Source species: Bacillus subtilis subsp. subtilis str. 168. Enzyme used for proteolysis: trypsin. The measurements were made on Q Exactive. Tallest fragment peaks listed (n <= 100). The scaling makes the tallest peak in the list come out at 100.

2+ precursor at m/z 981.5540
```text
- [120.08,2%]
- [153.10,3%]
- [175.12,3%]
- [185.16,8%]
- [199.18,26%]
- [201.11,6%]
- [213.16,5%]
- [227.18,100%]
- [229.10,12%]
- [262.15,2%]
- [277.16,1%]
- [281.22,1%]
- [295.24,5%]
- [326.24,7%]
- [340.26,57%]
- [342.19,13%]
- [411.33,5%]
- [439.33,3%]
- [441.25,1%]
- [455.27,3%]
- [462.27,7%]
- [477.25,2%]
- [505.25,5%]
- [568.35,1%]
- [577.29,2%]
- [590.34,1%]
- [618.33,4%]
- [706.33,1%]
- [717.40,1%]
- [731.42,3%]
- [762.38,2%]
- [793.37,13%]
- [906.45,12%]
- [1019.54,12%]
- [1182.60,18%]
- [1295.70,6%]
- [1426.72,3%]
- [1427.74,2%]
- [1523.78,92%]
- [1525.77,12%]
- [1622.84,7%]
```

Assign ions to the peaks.
175.12: y1 +R, 262.15: y2 +S, 462.27: y4 +TV, 577.29: y5 +D, 706.33: y6 +E, 793.37: y7 +S, 906.45: y8 +I, 1019.54: y9 +L, 1182.60: y10 +Y, 1426.72: y12 +ML, 1523.78: y13 +P, 1622.84: y14 +V, 227.18: b2 +LL, 340.26: b3 +I, 439.33: b4 +V, 199.18: a2, 411.33: a4, 185.16: internal IV-CO, 201.11: internal PM-CO, 213.16: internal IV, 229.10: internal PM, 277.16: internal LY, 326.24: internal LIV, 342.19: internal PML, 441.25: internal IVPM, 505.25: internal PMLY, 618.33: internal PMLYL, 731.42: internal PMLYLI

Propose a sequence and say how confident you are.
LLIVPMLYLISEDTVSR
Est. probability: 99%

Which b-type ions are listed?
b2, b3 and b4.